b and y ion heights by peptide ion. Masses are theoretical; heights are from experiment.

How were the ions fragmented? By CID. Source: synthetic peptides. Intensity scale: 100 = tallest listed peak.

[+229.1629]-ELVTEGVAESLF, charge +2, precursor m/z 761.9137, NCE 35
566.282 45 y5+
571.365 36 b3+
672.413 27 b4+
722.372 27 y7+
801.456 9 b5+
952.462 27 y9+
957.545 100 b7+
1028.583 18 b8+
1051.531 36 y10+
1157.625 36 b9+

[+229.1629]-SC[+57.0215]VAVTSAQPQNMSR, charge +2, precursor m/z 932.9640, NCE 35
317.202 9 b1+
393.191 2 y3+
430.706 1 y7++
477.233 35 b2+
507.234 5 y4+
576.301 44 b3+
635.293 2 y5+
647.338 93 b4+
732.346 100 y6+
746.407 77 b5+
847.455 38 b6+
860.404 23 y7+
934.487 3 b7+
1005.524 17 b8+
1018.473 48 y9+
1119.521 99 y10+
1133.582 80 b9+
1218.590 50 y11+
1289.627 60 y12+
1358.694 5 b11+
1388.695 15 y13+
1472.736 3 b12+
1548.726 13 y14+
1603.777 3 b13+
1690.809 5 b14+

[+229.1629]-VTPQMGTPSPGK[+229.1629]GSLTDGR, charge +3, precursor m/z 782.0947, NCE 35
232.140 11 y2+
329.239 8 b1+
430.286 10 b2+
448.215 1 y4+
527.339 1 b3+
531.809 1 y8++
560.320 1 y9++
561.299 2 y5+
608.846 12 y10++
648.331 2 y6+
652.362 3 y11++
655.398 10 b4+
700.888 16 y12++
705.353 7 y7+
751.412 23 y13++
786.438 4 b5+
820.466 7 b12++
843.460 5 b6+
845.443 5 y15++
848.976 3 b13++
892.492 4 b14++
909.472 3 y16++
944.507 11 b7+
949.034 10 b15++
957.999 32 y17++
999.558 5 b16++
1008.523 23 y18++
1041.560 1 b8+
1057.072 100 b17++
1062.610 3 y8+
1085.583 11 b18++
1119.632 1 y9+
1128.592 4 b9+
1216.685 5 y10+
1303.717 1 y11+
1400.770 4 y12+

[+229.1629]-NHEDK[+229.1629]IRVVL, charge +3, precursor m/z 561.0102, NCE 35
231.170 2 y2+
305.661 4 b3++
344.213 8 b1+
363.174 4 b4++
478.845 100 y6++
481.272 14 b2+
486.340 6 y4+
536.358 20 y7++
541.803 12 b5++
598.345 12 b6++
599.424 10 y5+
600.879 18 y8++
610.315 12 b3+
669.409 18 y9++
676.396 2 b7++
725.342 43 b4+
725.930 29 b8++
775.464 2 b9++
956.682 2 y6+

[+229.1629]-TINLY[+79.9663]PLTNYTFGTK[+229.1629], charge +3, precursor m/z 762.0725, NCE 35
331.218 3 b1+
341.210 1 y4++
376.276 100 y1+
391.734 4 y5++
444.302 5 b2+
473.266 14 y6++
477.323 34 y2+
530.287 13 y7++
534.345 74 y3+
558.345 8 b3+
580.811 11 y8++
637.353 7 y9++
671.429 18 b4+
681.413 51 y4+
685.880 33 y10++
782.461 45 y5+
807.394 6 y11++
914.459 74 b5+
920.958 4 y13++
945.524 35 y6+
977.500 8 y14++
1011.511 3 b6+
1059.567 13 y7+
1124.595 18 b7+
1160.615 2 y8+
1225.643 6 b8+
1339.686 6 b9+
1370.752 1 y10+
1502.749 3 b10+
1603.797 1 b11+

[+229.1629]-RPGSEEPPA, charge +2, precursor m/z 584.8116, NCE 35
187.108 13 y2+
284.160 53 y3+
314.192 4 b4++
378.714 27 b5++
386.271 13 b1+
413.203 2 y4+
443.235 100 b6++
483.324 4 b2+
491.761 73 b7++
540.346 25 b3+
542.246 3 y5+
627.378 2 b4+
756.420 14 b5+
783.352 8 y8+
885.463 76 b6+
982.516 2 b7+

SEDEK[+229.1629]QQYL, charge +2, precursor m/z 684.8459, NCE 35
295.165 10 y2+
332.109 2 b3+
423.224 4 y3+
454.774 1 y5++
461.151 2 b4+
473.738 3 b6++
519.295 2 y6++
537.767 16 b7++
551.282 3 y4+
576.809 11 y7++
619.299 100 b8++
641.330 4 y8++
818.409 11 b5+
908.540 5 y5+
946.468 12 b6+
1074.526 21 b7+

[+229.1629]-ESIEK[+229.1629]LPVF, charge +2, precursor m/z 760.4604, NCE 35
359.213 7 b1+
362.207 4 y3+
446.245 6 b2+
475.292 2 y4+
523.318 52 b5++
559.329 6 b3+
579.860 100 b6++
581.358 2 y8++
628.387 21 b7++
677.921 62 b8++
688.371 15 b4+
832.549 9 y5+
961.592 8 y6+
1045.629 9 b5+
1074.676 4 y7+
1158.714 18 b6+
1161.708 9 y8+